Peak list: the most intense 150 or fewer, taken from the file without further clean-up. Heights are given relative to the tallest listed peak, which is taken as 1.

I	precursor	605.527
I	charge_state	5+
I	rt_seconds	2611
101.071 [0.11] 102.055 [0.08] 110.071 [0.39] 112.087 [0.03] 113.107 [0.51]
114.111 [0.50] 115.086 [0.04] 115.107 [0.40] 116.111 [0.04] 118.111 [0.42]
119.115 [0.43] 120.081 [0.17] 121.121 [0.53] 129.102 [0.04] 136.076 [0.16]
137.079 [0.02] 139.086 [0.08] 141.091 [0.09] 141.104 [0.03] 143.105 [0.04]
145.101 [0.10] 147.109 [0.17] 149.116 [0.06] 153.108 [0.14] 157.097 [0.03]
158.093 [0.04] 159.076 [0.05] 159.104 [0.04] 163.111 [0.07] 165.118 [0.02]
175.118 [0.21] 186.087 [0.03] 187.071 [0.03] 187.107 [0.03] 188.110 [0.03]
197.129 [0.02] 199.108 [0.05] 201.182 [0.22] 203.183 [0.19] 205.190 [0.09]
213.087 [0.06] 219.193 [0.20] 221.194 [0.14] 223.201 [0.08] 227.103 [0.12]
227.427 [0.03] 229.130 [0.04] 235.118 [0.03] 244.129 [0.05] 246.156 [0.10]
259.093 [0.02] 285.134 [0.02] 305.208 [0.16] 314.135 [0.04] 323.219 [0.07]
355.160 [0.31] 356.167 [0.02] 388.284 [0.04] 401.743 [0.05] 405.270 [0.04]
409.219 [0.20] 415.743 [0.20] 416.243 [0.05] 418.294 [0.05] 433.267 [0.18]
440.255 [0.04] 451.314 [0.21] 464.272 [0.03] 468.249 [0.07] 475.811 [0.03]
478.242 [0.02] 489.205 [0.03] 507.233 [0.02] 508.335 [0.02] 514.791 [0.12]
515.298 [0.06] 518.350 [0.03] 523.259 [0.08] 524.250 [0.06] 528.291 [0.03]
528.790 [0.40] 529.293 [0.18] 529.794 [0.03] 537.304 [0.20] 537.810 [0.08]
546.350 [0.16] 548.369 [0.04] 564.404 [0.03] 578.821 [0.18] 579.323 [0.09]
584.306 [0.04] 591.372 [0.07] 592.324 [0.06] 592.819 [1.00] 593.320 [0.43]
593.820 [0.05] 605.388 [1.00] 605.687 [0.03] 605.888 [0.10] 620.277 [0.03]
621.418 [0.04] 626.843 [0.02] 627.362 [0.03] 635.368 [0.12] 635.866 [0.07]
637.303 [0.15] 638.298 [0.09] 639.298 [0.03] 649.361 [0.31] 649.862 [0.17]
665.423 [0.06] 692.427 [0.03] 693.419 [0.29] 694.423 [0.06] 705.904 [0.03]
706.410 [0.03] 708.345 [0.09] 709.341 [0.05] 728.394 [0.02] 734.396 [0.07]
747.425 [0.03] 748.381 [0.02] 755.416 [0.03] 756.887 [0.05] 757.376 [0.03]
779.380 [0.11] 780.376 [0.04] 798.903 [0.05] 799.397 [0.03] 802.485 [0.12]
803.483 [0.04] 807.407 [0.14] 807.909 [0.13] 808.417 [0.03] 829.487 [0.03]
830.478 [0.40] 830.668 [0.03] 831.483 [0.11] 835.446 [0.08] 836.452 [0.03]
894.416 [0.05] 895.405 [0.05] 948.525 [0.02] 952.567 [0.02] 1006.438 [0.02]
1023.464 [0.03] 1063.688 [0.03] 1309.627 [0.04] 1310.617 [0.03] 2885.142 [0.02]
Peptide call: [iTRAQ8plex]-QLFHPEQLITGK[iTRAQ8plex]EDAANNYAR 0.99
PTMs: an iTRAQ 8-plex tag on the N-terminus and an iTRAQ 8-plex tag on K12
Elemental formula: C120[13C]14H211N37[15N]2O40
Monoisotopic mass: 3022.6086 Da
Bond coverage: 18 of 20
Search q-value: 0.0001
Interpreted peaks:
mz,ion
101.071,immonium Q
102.055,immonium E
110.071,immonium H
112.087,immonium R-NH3
113.107,tag reporter
114.111,tag reporter
115.107,tag reporter
116.111,tag reporter
118.111,tag reporter
119.115,tag reporter
121.121,tag reporter
136.076,immonium Y
137.079,immonium Y iso1
158.093,y1-NH3
159.076,int(TG)
175.118,y1
186.087,int(AN)
187.071,int(DA)
199.108,int(PE-CO)
227.103,int(PE)
229.130,y2-NH3
235.118,int(HP)
246.156,y2
285.134,int(FH)
355.160,int(PEQ)
356.167,int(PEQ) iso1
405.270,a1
409.219,y3
415.743,b4^2
416.243,b4^2 iso1
433.267,b1
464.272,b5^2
518.350,a2
523.259,y4
528.790,b6^2
529.293,b6^2 iso1
529.794,b6^2 iso2
546.350,b2
584.306,b7-NH3^2
591.372,int(TGK[iTRAQ8plex])
592.819,b7^2
593.320,b7^2 iso1
593.820,b7^2 iso2
620.277,y5-NH3
637.303,y5
649.361,b8^2
649.862,b8^2 iso1
665.423,a3
693.419,b3
694.423,b3 iso1
705.904,b9^2
706.410,b9^2 iso1
708.345,y6
734.396,int(GK[iTRAQ8plex]ED)
747.425,b10-H2O^2
748.381,y11-NH3^2
756.887,y11^2
779.380,y7
780.376,y7 iso1
798.903,y12-NH3^2
802.485,a4
803.483,a4 iso1
807.407,y12^2
807.909,y12^2 iso1
808.417,y12^2 iso2
830.478,b4
831.483,b4 iso1
894.416,y8

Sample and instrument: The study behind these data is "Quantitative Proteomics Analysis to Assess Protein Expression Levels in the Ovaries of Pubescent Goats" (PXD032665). Taxon: Capra hircus. The sample: strain: Anhui white goat; material: ovary; itraq mix: prepubertal and pubertal ovaries. Protein digestion was performed with trypsin. MS/MS acquired on Q Exactive HF.